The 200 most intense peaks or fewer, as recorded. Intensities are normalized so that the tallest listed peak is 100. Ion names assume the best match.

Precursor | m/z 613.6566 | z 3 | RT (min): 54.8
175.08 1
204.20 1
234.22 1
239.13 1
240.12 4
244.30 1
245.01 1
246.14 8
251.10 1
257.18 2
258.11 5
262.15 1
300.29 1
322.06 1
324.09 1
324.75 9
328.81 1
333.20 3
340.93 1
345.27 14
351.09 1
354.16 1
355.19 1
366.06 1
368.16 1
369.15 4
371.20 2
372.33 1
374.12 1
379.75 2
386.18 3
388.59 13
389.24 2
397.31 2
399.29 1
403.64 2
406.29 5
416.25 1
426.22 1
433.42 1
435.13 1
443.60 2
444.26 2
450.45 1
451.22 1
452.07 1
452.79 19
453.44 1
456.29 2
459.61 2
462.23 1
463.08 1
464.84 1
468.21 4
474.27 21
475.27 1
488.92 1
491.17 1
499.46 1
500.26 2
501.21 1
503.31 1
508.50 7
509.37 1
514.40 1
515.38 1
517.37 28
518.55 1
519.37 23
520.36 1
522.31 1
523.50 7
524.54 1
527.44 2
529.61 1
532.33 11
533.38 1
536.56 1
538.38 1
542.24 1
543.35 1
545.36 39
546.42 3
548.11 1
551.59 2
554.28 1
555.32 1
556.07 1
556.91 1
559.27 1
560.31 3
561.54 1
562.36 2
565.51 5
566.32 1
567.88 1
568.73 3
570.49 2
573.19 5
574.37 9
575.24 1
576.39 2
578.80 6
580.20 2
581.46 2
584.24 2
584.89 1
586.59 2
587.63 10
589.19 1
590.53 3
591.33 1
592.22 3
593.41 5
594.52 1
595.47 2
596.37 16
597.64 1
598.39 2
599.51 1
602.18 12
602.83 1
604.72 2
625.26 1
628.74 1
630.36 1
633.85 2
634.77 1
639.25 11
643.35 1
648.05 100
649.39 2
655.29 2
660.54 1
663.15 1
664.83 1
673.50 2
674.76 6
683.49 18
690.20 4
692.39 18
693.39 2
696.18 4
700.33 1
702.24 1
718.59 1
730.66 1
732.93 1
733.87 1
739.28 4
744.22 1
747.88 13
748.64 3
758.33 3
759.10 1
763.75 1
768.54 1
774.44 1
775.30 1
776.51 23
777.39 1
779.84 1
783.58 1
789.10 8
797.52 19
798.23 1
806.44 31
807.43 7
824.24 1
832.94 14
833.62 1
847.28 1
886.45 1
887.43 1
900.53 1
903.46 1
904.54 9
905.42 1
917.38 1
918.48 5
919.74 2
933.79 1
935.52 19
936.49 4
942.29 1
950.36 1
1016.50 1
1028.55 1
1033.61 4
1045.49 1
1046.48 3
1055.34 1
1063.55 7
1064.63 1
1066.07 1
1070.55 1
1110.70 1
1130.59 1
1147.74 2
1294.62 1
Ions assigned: 246.14 y2, 324.75 b3²⁺, 345.27 y3, 403.64 y7²⁺, 406.29 b1, 452.79 b5²⁺, 468.21 y8²⁺, 474.27 y4, 475.27 y4 M+1, 517.37 b6²⁺, 519.37 b2, 520.36 b2 M+1, 532.33 y9²⁺, 545.36 y5, 546.42 y5 M+1, 574.37 b7²⁺, 596.37 y10²⁺, 648.05 b8²⁺, 683.49 b9²⁺, 692.39 y6, 693.39 y6 M+1, 747.88 b10²⁺, 776.51 b4, 777.39 b4 M+1, 797.52 b11²⁺, 806.44 y7, 807.43 y7 M+1, 832.94 b12²⁺, 904.54 b5, 905.42 b5 M+1, 918.48 y8-NH3, 935.52 y8, 936.49 y8 M+1, 1033.61 b6, 1046.48 y9-NH3, 1063.55 y9, 1064.63 y9 M+1, 1147.74 b7
Proposed peptide: [+304.2071]-TLEQQENFAEVAR (confidence 0.99)
Monoisotopic mass: 1837.9495 Da | Share of listed intensity explained: 64% | Protein: Ankyrin-2 (ANK2, Q01484) | Taxon: Homo sapiens | Neutral mass: 1837.948 Da | Residues the ladder does not order: none

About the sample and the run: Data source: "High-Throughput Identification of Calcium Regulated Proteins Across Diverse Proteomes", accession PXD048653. The sample is from Homo sapiens. Proteins were cut into peptides with trypsin. Peptides were fragmented with CID and the spectra were recorded on Orbitrap Eclipse. Fragment tolerance: 0.5 m/z.